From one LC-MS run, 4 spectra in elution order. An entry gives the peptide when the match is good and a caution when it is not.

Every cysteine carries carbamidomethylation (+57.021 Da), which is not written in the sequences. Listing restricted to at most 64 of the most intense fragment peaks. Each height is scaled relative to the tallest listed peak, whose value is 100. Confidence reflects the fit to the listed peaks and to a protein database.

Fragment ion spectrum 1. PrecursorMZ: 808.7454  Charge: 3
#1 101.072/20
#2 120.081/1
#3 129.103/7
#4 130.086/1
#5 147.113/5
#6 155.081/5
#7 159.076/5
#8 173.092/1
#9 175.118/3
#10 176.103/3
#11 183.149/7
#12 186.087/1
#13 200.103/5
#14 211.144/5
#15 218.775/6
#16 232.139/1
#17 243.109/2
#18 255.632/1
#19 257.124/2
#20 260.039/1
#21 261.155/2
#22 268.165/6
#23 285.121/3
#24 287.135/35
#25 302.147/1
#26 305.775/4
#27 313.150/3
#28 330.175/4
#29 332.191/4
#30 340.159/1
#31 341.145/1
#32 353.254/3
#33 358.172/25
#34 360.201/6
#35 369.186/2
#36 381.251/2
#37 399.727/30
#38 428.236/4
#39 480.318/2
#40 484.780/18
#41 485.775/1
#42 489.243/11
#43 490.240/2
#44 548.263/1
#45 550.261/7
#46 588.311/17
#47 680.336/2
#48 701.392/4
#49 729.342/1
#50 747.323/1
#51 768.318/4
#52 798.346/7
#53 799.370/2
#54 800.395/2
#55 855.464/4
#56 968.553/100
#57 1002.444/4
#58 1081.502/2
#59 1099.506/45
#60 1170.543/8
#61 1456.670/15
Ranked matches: none found

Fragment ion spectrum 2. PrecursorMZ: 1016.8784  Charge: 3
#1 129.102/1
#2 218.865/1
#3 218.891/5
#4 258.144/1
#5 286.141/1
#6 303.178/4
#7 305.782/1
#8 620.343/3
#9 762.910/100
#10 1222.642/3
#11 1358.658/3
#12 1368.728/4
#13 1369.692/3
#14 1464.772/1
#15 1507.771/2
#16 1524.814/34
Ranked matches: not identified

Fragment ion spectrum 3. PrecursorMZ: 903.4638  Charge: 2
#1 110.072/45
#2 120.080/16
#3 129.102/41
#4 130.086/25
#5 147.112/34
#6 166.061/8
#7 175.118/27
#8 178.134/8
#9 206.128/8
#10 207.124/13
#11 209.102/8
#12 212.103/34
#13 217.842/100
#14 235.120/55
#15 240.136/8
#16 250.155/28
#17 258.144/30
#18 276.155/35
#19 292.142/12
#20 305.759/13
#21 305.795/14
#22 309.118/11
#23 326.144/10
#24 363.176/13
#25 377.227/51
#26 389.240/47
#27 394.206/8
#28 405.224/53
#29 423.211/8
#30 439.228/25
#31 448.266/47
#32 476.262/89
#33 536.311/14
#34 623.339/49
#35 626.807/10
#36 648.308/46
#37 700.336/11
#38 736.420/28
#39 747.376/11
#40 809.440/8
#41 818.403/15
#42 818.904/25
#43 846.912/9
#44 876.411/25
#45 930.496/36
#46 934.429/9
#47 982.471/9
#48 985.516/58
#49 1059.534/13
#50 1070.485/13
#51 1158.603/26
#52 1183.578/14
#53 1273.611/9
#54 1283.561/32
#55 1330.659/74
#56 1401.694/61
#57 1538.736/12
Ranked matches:
1. LGPHAGDVEGHLSFLEK, 99%
Backbone bonds with an ion: 15 of 16; Organism: Homo sapiens
Ions assigned:
ion	m/z
immonium H	110.07
immonium F	120.08
y(1)-H2O	129.10
y(1)-NH3	130.09
y(1)	147.11
int. PH-CO	207.12
int. HA	209.10
int. PH	235.12
b(3)-H2O	250.16
y(2)-H2O	258.14
y(2)	276.16
int. GPHA	363.18
a(4)	377.23
y(3)	389.24
b(4)	405.22
a(5)	448.27
b(5)	476.26
y(4)	536.31
y(5)	623.34
b(13)-H2O(2+)	626.81
b(7)	648.31
b(14)-H2O(2+)	700.34
y(6)	736.42
b(8)	747.38
y(15)(2+)	818.40
y(15)(2+)+i	818.90
y(16)(2+)	846.91
b(9)	876.41
y(8)	930.50
y(9)	1059.53
b(11)	1070.49
y(10)	1158.60
b(12)	1183.58
y(11)	1273.61
y(12)	1330.66
y(13)	1401.69
y(14)	1538.74

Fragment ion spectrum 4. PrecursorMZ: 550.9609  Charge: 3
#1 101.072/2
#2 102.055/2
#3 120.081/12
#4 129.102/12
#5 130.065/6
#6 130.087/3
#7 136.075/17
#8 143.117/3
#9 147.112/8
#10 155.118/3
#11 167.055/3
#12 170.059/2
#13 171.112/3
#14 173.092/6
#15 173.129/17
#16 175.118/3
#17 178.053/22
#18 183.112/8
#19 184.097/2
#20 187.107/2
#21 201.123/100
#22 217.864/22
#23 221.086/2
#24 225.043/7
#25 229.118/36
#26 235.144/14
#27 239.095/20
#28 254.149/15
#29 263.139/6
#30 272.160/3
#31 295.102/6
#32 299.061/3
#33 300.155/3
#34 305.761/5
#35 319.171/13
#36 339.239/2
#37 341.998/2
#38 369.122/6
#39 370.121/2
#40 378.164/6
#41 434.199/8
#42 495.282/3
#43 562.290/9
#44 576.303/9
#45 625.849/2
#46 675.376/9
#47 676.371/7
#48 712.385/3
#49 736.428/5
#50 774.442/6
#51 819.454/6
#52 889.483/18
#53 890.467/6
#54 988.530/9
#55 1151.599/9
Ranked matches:
1. DLATVYVDVLKDSGR, 99%
Backbone bonds with an ion: 12 of 14; Organism: Homo sapiens
Ions assigned:
ion	m/z
immonium Y	136.08
int. AT	173.09
y(1)	175.12
a(2)	201.12
b(2)	229.12
int. VY-CO	235.14
int. VY	263.14
a(3)	272.16
b(3)	300.16
y(3)	319.17
int. YVD	378.16
y(4)	434.20
y(5)	562.29
y(10)(2+)	576.30
y(11)(2+)	625.85
y(6)	675.38
y(12)(2+)	676.37
y(7)	774.44
y(8)	889.48
y(9)	988.53
y(10)	1151.60

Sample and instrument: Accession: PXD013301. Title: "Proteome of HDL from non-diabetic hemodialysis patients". Taxon: Homo sapiens. The study characterises the protein composition of HDL particles isolated from plasma of non-diabetic hemodialysis patients and compares it with HDL from healthy potential kidney donors. Label-free quantification identifies HDL proteins that are more or less abundant in hemodialysis patients. The sample: material: HDL from plasma; clinical group: hemodialysis, non-diabetic. Protein digestion was performed with trypsin. Acquired on Q Exactive.